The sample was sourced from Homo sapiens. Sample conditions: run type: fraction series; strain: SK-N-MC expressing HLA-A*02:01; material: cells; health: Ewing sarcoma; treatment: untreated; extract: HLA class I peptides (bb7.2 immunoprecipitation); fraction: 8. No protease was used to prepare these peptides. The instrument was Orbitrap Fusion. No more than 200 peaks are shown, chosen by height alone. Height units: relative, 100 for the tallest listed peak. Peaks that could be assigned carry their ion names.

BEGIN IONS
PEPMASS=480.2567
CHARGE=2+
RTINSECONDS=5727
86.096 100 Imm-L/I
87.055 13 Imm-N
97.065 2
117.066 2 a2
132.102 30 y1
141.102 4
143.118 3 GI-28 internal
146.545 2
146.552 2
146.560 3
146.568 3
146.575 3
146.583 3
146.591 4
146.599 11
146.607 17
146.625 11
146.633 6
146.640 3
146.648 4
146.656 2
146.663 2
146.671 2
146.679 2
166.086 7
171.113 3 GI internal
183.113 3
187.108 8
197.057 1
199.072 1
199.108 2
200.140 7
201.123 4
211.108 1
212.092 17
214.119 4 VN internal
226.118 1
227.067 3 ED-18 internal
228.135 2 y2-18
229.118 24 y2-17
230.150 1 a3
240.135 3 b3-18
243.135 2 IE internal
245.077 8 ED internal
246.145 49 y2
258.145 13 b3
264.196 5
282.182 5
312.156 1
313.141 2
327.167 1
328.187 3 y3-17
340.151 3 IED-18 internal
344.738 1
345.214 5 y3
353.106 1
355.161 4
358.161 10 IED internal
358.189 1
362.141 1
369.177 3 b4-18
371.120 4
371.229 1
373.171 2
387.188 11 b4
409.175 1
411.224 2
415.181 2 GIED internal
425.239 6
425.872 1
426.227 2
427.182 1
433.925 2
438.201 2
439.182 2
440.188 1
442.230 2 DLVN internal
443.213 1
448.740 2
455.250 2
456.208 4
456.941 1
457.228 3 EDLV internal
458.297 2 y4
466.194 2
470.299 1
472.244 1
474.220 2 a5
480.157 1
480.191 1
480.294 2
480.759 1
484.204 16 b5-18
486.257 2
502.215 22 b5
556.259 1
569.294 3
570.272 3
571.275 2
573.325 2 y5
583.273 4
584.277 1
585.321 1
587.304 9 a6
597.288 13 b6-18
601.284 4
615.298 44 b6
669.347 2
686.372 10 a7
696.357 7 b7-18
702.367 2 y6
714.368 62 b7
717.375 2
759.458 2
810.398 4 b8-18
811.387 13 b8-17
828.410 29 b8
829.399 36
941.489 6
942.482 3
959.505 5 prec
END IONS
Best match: SGIEDLVNI, probability 0.99
PTMs: none | Backbone bonds with an ion: 6 of 8 | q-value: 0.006 | Observed mass: 958.499 Da